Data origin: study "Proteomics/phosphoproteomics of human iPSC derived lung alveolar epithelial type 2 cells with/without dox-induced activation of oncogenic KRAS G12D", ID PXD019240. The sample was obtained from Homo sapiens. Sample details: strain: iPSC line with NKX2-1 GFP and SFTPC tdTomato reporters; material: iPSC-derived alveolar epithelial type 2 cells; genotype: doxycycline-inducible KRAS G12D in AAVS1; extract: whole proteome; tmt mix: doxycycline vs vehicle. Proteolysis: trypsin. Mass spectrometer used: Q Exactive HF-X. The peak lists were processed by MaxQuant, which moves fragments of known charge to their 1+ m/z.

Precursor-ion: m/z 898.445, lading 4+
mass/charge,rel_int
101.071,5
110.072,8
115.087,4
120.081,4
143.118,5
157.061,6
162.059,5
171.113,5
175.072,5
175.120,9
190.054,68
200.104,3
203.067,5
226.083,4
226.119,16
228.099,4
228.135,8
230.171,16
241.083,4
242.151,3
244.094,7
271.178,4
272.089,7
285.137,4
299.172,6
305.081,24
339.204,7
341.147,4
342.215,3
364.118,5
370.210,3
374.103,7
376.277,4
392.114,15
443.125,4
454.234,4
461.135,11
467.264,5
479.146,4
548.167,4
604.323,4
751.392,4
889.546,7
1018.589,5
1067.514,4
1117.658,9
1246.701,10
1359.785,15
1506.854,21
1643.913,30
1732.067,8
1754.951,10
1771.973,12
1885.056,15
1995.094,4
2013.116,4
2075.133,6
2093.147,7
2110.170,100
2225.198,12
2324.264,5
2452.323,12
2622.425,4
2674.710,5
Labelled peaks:
  2110.170 y15
  190.054 b1
  1643.913 y11
  305.081 b2
  1506.854 y10
  226.119 int. PQ
  230.171 intact tag
  392.114 b3
  1359.785 y9
  1885.056 y13
  2225.198 y16
  1771.973 y12
  2452.323 y19
  461.135 b4-H2O
  1246.701 y8
  1754.951 y12-NH3
  175.120 y1
  1117.658 y7
  228.135 int. GLG
  110.072 imm. H
  889.546 y5
  339.204 int. PQL
  2093.147 y15-NH3
  374.103 b3-H2O
  157.061 int. SS-H2O
  299.172 int. AGLG
  203.067 int. DS
  467.264 int. PQLQ
  101.071 imm. Q
  1018.589 y6
  171.113 int. GL
  175.072 int. SS
  2324.264 y17
  162.059 a1
  143.118 int. GL-CO
  364.118 a3
  2622.425 y21
  341.147 int. DPQ
  548.167 b5-H2O
  604.323 int. PQLQH
  120.081 imm. F
  285.137 int. HF
  1995.094 y14-H2O
  479.146 b4
  241.083 b2-CH4SO
  454.234 int. DPQL
  751.392 int. PQLQHF
  2013.116 y14
  370.210 int. QLQ
  200.104 int. AAG
  242.151 int. QL
Proposed peptide: [+42.0106]-M[+15.9949]DSSSSSSAAGLGAVDPQLQHFIEVETQK[+229.1629]QR (0.99)
Mods: acetylation on the N-terminus, oxidation on M1 and a TMT 6/10/11-plex tag on K29 | Chemical formula: C148[13C]4H245N42[15N]O55S | Calculated mass: 3589.7521 Da | Bond coverage: 20 of 30 | Protein match: Mitochondrial import inner membrane translocase subunit Tim8 A (TIMM8A, O60220) | Position in protein: 1-31 | Taxon: Homo sapiens | Measured neutral mass: 3589.751 Da | Residues the ladder does not order: S5-A10, G11-L12, G13-A14, T27-Q30